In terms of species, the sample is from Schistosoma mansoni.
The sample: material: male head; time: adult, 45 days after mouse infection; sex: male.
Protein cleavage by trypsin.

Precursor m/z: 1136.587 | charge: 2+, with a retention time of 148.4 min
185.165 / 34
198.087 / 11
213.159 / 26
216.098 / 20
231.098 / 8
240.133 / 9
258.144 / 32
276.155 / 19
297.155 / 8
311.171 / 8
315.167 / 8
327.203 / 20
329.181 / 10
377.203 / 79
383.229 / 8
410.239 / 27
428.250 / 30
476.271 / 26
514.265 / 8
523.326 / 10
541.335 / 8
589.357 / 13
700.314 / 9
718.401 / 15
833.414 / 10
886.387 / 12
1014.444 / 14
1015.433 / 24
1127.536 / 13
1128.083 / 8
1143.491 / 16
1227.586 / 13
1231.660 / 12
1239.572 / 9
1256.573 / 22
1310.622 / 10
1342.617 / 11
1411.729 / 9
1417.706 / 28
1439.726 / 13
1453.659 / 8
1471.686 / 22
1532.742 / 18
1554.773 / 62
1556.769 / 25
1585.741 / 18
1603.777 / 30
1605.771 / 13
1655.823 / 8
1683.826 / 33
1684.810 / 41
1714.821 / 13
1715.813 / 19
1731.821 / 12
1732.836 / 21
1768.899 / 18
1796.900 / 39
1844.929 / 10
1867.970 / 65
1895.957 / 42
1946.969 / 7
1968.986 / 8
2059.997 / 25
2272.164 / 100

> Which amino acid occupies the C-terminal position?
K, lysine.

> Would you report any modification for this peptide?
No, none to report.

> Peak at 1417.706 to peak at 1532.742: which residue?
Between the peaks lies a gap of 115.036, matching aspartate (D), for which the residue mass is 115.027.

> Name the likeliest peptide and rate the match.
LVNTLQADADRLEDELVTEK (prob. 0.99)

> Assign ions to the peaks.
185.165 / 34 [a2]
198.087 / 11 [internal NT-H2O]
213.159 / 26 [b2]
216.098 / 20 [internal NT]
231.098 / 8 [internal TE]
240.133 / 9 [unknown]
258.144 / 32 [y2-H2O]
276.155 / 19 [y2]
297.155 / 8 [internal VNT-H2O]
311.171 / 8 [internal NTL-H2O]
315.167 / 8 [internal VNT]
327.203 / 20 [b3]
329.181 / 10 [internal NTL]
377.203 / 79 [y3]
383.229 / 8 [unknown]
410.239 / 27 [b4-H2O]
428.250 / 30 [b4]
476.271 / 26 [y4]
514.265 / 8 [internal DRLE]
523.326 / 10 [b5-H2O]
541.335 / 8 [b5]
589.357 / 13 [y5]
700.314 / 9 [unknown]
718.401 / 15 [y6]
833.414 / 10 [y7]
886.387 / 12 [unknown]
1014.444 / 14 [unknown]
1015.433 / 24 [unknown]
1127.536 / 13 [unknown]
1128.083 / 8 [precursor-NH3++]
1143.491 / 16 [unknown]
1227.586 / 13 [unknown]
1231.660 / 12 [y10]
1239.572 / 9 [unknown]
1256.573 / 22 [unknown]
1310.622 / 10 [unknown]
1342.617 / 11 [unknown]
1411.729 / 9 [unknown]
1417.706 / 28 [y12]
1439.726 / 13 [b13]
1453.659 / 8 [unknown]
1471.686 / 22 [unknown]
1532.742 / 18 [y13]
1554.773 / 62 [b14]
1556.769 / 25 [unknown]
1585.741 / 18 [y14-H2O]
1603.777 / 30 [y14]
1605.771 / 13 [unknown]
1655.823 / 8 [a15]
1683.826 / 33 [b15]
1684.810 / 41 [unknown]
1714.821 / 13 [y15-NH3]
1715.813 / 19 [y15-NH3 M+1]
1731.821 / 12 [y15]
1732.836 / 21 [y15 M+1]
1768.899 / 18 [a16]
1796.900 / 39 [b16]
1844.929 / 10 [y16]
1867.970 / 65 [a17]
1895.957 / 42 [b17]
1946.969 / 7 [unknown]
1968.986 / 8 [unknown]
2059.997 / 25 [y18]
2272.164 / 100 [precursor]

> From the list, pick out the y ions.
y2, y3, y4, y5, y6, y7, y10, y12, y13, y14, y15, y16 and y18.

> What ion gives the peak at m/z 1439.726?
The ion b13 gives the peak at m/z 1439.726; it corresponds to the first 13 residues (LVNTLQADADRLE), charge 1+.

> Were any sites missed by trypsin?
1, C-terminal to R11.